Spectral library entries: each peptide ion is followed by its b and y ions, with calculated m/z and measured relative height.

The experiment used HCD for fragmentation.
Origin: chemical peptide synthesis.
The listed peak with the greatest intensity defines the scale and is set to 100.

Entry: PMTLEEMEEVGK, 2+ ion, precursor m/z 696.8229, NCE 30
147.113 18 y1
204.134 38 y2
229.101 61 b2
303.203 23 y3
330.148 43 b3
432.245 16 y4
443.232 7 b4
561.288 14 y5
572.275 9 b5
692.328 18 y6
701.317 9 b6
821.371 30 y7
832.358 5 b7
950.414 52 y8
961.401 10 b8
1063.498 36 y9
1090.443 9 b9
1164.545 100 y10
1189.512 3 b10
1295.586 25 y11

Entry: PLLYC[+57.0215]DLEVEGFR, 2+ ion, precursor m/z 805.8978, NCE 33
175.119 23 y1
211.144 100 b2
324.228 30 b3
379.209 15 y3
508.251 8 y4
607.320 14 y5
736.362 15 y6
762.349 7 b6
849.446 24 y7
964.473 24 y8
1124.504 44 y9
1287.567 66 y10
1400.651 50 y11
1513.736 10 y12

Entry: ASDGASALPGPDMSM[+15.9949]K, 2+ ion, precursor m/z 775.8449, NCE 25
147.113 1 y1
294.148 2 y2
331.125 5 b4
402.162 8 b5
489.194 3 b6
512.221 2 y4
560.231 12 b7
673.315 16 b8
781.322 3 y7
878.375 100 y8
991.459 16 y9
1062.496 7 y10
1149.528 16 y11

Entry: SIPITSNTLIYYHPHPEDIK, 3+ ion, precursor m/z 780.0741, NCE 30
147.113 51 y1
201.123 49 b2
260.197 65 y2
298.176 18 b3
601.319 42 y5
649.812 9 y10^2
706.354 10 y11^2
713.383 85 b7
762.896 11 y12^2
813.420 21 y13^2
835.431 65 y7
870.441 16 y14^2
913.957 32 y15^2
964.481 100 y16^2
972.490 24 y8
1021.023 18 y17^2
1069.549 35 y18^2
1135.553 22 y9
1298.616 30 y10
1411.700 14 y11

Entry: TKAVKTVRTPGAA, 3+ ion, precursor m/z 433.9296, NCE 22
161.092 7 y2
230.150 12 b2
264.679 2 b5^2
301.187 2 b3
315.166 3 y4
315.203 3 b6^2
336.195 1 y7^2
364.737 1 b7^2
386.719 5 y8^2
400.255 11 b4
442.787 2 b8^2
450.767 6 y9^2
493.311 3 b9^2
500.301 4 y10^2
528.350 6 b5
535.819 74 y11^2
541.838 2 b10^2
570.348 31 b11^2
572.315 6 y6
599.867 6 y12^2
605.867 100 b12^2
671.383 5 y7
772.431 6 y8
900.526 1 y9

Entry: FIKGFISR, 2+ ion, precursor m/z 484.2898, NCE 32
175.119 25 y1
261.160 9 b2
354.214 53 y6^2
375.235 3 y3
410.756 5 y7^2
446.276 3 b4
522.303 10 y4
579.325 100 y5
707.420 95 y6
820.504 8 y7

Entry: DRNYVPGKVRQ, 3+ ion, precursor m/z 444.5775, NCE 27
147.076 2 y1
265.674 2 y4^2
272.135 1 b2
275.124 4 b4^2
294.185 1 y5^2
303.178 1 y2
324.659 4 b5^2
342.711 95 y6^2
373.185 1 b6^2
386.178 12 b3
392.245 1 y7^2
402.246 9 y3
473.777 1 y8^2
515.277 1 b9^2
530.341 4 y4
530.799 1 y9^2
549.242 90 b4
587.362 21 y5
593.328 1 b10^2
648.310 46 b5
684.415 100 y6
802.384 2 b7

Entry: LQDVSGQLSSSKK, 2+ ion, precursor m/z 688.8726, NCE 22
242.150 59 b2
357.177 49 b3
456.245 19 b4
536.304 11 y5
568.301 31 y11^2
632.331 18 y12^2
834.468 19 y8
921.500 69 y9
1020.568 30 y10
1135.595 100 y11
1230.632 13 b12